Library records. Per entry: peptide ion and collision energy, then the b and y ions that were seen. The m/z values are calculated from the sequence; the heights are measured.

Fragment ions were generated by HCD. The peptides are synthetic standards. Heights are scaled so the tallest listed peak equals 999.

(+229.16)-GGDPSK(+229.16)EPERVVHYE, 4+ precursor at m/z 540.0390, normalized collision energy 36
148.060 70 y(1)
311.124 320 y(2)
344.213 10 b(2)
401.714 10 y(6)^2
448.183 40 y(3)
459.240 999 b(3)
500.795 80 b(6)^2
504.612 70 b(10)^3
514.762 80 y(8)^2
537.635 80 b(11)^3
565.316 230 b(7)^2
566.972 370 y(12)^3
570.658 390 b(12)^3
616.344 889 b(13)^3
670.698 20 b(14)^3
678.364 20 b(9)^2
805.949 10 b(11)^2
855.483 40 b(12)^2
1028.516 20 y(8)

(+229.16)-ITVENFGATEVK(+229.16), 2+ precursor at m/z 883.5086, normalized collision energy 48
343.254 999 b(1)
376.276 290 y(1)
444.302 809 b(2)
475.344 130 y(2)
543.370 220 b(3)
604.387 20 y(3)
672.413 250 b(4)
705.434 20 y(4)
786.456 170 b(5)
933.524 20 b(6)
990.546 30 b(7)

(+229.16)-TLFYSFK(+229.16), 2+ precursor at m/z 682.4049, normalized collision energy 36
331.218 989 b(1)
376.276 729 y(1)
444.302 999 b(2)
523.344 470 y(2)
591.370 889 b(3)
610.376 969 y(3)
754.434 579 b(4)
773.440 889 y(4)
841.466 410 b(5)
920.508 809 y(5)
988.534 150 b(6)
1033.592 569 y(6)

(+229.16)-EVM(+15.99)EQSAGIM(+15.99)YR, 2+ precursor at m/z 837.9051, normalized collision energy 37
175.119 394 y(1)
338.182 197 y(2)
359.213 999 b(1)
458.281 486 b(2)
485.218 39 y(3)
605.317 79 b(3)
655.323 39 y(5)
726.360 66 y(6)
734.359 79 b(4)
813.392 53 y(7)
862.418 92 b(5)
941.451 79 y(8)
949.450 79 b(6)
1020.487 66 b(7)
1070.494 39 y(9)
1077.508 171 b(8)
1190.592 66 b(9)
1217.529 26 y(10)

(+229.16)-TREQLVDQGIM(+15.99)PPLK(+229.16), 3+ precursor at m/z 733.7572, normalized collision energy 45
244.163 30 b(2)^2
293.710 130 y(3)^2
308.684 60 b(3)^2
331.218 70 b(1)
342.236 100 y(4)^2
372.714 150 b(4)^2
376.276 909 y(1)
415.754 130 y(5)^2
478.790 130 b(6)^2
487.319 110 b(2)
489.360 400 y(2)
500.807 40 y(7)^2
536.303 999 b(7)^2
586.413 939 y(3)
600.333 290 b(8)^2
616.362 110 b(3)
628.843 300 b(9)^2
671.884 40 y(10)^2
683.465 569 y(4)
685.385 20 b(10)^2
744.420 90 b(4)
830.501 40 y(5)
857.504 90 b(5)
956.573 40 b(6)
1000.606 30 y(7)
1071.600 410 b(7)
1199.658 50 b(8)
1256.680 140 b(9)
1342.760 50 y(10)
1369.764 20 b(10)

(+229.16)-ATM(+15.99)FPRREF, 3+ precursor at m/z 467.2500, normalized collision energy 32
166.086 173 y(1)
301.207 211 b(1)
352.696 154 y(5)^2
402.255 999 b(2)
426.230 173 y(6)^2
451.230 154 y(3)
475.260 38 b(6)^2
549.290 845 b(3)
696.359 77 b(4)
704.384 38 y(5)

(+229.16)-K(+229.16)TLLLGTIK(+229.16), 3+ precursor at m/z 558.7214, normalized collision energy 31
294.218 70 b(1)^2
344.742 110 b(2)^2
376.276 240 y(1)
380.760 10 y(5)^2
401.284 529 b(3)^2
457.826 999 b(4)^2
489.360 190 y(2)
514.368 859 b(5)^2
542.878 310 b(6)^2
587.428 20 b(1)
590.407 170 y(3)
593.402 280 b(7)^2
647.429 709 y(4)
649.944 110 b(8)^2
688.476 10 b(2)
760.513 909 y(5)
801.560 40 b(3)
873.597 220 y(6)
914.644 60 b(4)
986.681 40 y(7)
1027.728 30 b(5)
1084.749 30 b(6)
1087.729 40 y(8)
1185.797 20 b(7)

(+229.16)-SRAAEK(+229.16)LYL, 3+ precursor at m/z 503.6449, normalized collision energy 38
132.102 428 y(1)
237.155 913 b(2)^2
272.674 114 b(3)^2
295.165 999 y(2)
308.192 171 b(4)^2
317.202 200 b(1)
372.714 885 b(5)^2
408.249 29 y(3)
544.340 171 b(3)
551.343 285 b(6)^2
596.866 428 y(8)^2
607.885 171 b(7)^2
615.378 57 b(4)
689.416 57 b(8)^2
744.420 342 b(5)
765.507 171 y(4)
894.550 57 y(5)
965.587 57 y(6)
1036.624 86 y(7)

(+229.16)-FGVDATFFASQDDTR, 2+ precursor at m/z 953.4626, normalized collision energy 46
175.119 290 y(1)
276.167 999 y(2)
377.239 180 b(1)
391.194 100 y(3)
434.260 220 b(2)
506.221 20 y(4)
533.328 70 b(3)
648.355 280 b(4)
719.393 80 b(5)
721.311 10 y(6)
820.440 80 b(6)
967.509 30 b(7)
1258.570 20 y(11)

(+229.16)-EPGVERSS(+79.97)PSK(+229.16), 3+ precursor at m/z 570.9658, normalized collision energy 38
280.684 50 y(3)^2
359.213 370 b(1)
376.276 160 y(1)
449.253 220 b(6)^2
463.308 80 y(2)
485.750 20 y(6)^2
492.769 100 b(7)^2
513.287 150 b(3)
560.361 999 y(3)
576.268 60 b(8)^2
612.355 140 b(4)
676.842 100 y(10)^2
741.398 80 b(5)

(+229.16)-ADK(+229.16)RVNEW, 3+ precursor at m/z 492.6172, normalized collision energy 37
205.097 230 y(1)
301.207 150 b(1)
387.250 280 b(3)^2
416.234 819 b(2)
465.300 70 b(4)^2
514.834 90 b(5)^2
530.809 999 y(6)^2
571.856 110 b(6)^2
588.322 100 y(7)^2
636.377 70 b(7)^2
703.352 30 y(5)